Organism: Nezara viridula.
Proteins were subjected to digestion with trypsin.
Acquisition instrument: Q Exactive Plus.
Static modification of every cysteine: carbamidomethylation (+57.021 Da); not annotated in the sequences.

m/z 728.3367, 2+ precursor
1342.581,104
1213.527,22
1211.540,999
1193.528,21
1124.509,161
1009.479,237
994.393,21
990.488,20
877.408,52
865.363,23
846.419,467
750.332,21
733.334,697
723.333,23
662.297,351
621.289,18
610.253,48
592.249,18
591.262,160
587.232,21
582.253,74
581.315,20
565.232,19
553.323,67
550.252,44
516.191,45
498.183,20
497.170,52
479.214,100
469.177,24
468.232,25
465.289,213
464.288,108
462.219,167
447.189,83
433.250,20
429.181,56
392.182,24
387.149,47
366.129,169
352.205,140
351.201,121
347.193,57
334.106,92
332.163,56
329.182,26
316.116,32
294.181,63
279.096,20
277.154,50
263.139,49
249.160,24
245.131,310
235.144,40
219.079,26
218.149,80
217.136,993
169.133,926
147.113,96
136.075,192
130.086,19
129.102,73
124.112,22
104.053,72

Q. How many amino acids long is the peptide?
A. Length: 13 residues.

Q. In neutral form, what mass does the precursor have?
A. The neutral mass is 1454.659 Da, from (m/z − 1.00728) × 2.

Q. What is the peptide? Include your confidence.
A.
1. LMSDYLAAEDEAK - near certain, 99%

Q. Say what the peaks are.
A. {"104.05": "imm(M)", "129.10": "y1-H2O", "130.09": "y1-NH3", "136.08": "imm(Y)", "147.11": "y1", "217.14": "a2", "218.15": "y2", "219.08": "int(MS)", "245.13": "b2", "249.16": "int(YL-CO)", "277.15": "int(YL)", "279.10": "int(DY)", "316.12": "int(AED)", "329.18": "y3-H2O", "332.16": "b3", "334.11": "int(MSD)", "347.19": "y3", "366.13": "int(SDY)", "387.15": "int(AAED)", "392.18": "int(DYL)", "429.18": "b4-H2O", "447.19": "b4", "462.22": "y4", "479.21": "int(SDYL)", "497.17": "int(MSDY)", "591.26": "y5", "610.25": "b5", "662.30": "y6", "723.33": "b6", "733.33": "y7", "846.42": "y8", "1009.48": "y9", "1124.51": "y10", "1193.53": "y11-H2O", "1211.54": "y11", "1342.58": "y12"}

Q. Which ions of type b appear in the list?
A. b2, b3, b4, b5 and b6.

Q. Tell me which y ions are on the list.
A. y1, y2, y3, y4, y5, y6, y7, y8, y9, y10, y11 and y12.

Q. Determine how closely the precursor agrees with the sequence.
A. Theoretical m/z = 728.3372, thus error = -0.7 ppm.

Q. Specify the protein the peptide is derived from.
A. Staphylococcal nuclease domain-containing protein 1 (NEZAVI_LOCUS5186, A0A9P0EE14), residues 870 to 882.